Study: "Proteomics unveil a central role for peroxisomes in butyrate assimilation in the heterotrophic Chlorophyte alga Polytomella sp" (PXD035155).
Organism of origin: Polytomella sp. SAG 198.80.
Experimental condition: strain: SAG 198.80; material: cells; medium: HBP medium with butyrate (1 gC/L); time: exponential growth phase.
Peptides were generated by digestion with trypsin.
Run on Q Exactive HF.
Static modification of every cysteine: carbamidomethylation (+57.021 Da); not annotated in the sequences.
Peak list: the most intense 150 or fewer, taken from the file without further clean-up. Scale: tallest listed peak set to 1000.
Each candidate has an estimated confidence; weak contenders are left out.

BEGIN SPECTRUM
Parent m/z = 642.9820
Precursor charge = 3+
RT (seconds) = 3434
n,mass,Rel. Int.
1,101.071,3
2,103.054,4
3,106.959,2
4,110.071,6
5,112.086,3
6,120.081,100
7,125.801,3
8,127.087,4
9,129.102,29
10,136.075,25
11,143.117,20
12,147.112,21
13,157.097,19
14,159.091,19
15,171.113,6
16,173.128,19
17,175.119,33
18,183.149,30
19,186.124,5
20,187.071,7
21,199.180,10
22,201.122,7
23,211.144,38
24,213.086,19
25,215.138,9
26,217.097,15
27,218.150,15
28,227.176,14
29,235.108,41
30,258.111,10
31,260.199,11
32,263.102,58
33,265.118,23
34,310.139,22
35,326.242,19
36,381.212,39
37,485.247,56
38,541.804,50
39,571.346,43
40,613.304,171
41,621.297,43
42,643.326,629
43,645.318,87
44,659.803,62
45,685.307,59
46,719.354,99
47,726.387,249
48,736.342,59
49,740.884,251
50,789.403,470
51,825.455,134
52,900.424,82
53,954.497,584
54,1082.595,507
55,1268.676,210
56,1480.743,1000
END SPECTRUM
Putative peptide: FDSPPDWKEVLQYFR
Assignment confidence: confident
Peaks accounted for:
ion	m/z
immonium Q	101.07
immonium R-17	112.09
immonium F	120.08
immonium Y	136.08
immonium W	159.09
y1	175.12
internal-PD	213.09
a2	235.11
b2	263.10
internal-PPD	310.14
y3	485.25
y8(2+)	541.80
y4	613.30
y5	726.39
y11(2+)	740.88
y12(2+)	789.40
y6	825.46
y7	954.50
y8	1082.60
y9	1268.68
y11	1480.74